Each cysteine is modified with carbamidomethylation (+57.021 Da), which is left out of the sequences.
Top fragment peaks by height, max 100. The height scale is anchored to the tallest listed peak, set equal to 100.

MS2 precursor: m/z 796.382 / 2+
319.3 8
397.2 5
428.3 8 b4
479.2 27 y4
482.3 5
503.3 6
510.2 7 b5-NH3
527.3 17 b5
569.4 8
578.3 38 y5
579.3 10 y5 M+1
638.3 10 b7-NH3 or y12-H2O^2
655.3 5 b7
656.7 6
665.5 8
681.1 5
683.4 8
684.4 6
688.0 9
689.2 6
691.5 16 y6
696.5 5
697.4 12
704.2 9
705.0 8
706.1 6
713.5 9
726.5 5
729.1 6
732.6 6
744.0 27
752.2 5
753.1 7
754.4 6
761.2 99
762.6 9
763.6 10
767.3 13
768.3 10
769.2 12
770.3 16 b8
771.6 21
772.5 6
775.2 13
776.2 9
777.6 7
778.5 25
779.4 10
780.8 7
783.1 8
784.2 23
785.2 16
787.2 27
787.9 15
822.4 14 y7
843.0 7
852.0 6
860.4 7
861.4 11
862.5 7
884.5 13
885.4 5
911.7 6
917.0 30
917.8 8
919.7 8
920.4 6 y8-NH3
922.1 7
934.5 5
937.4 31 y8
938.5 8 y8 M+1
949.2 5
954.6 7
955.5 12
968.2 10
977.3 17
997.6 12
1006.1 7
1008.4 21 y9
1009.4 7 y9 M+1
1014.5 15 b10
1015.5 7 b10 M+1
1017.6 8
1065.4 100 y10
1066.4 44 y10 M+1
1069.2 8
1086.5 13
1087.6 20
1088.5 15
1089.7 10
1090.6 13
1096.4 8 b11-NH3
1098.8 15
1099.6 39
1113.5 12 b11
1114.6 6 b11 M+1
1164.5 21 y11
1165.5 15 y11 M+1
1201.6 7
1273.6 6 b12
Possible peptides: {"IANEVGADMIVCGSR": 0.99}
Elemental formula: C64H110N20O23S2 | Monoisotopic mass: 1590.7494 Da | Backbone bonds with an ion: 9 of 14

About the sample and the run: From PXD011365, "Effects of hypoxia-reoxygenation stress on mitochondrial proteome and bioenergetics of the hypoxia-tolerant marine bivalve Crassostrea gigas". The origin of the sample is Magallana gigas. Sample details: material: gill mitochondria; extract: phosphoprotein-enriched mitochondrial proteins. Digestion protease: trypsin. Precursors were fragmented using CID. Fragment tolerance: 0.5 m/z.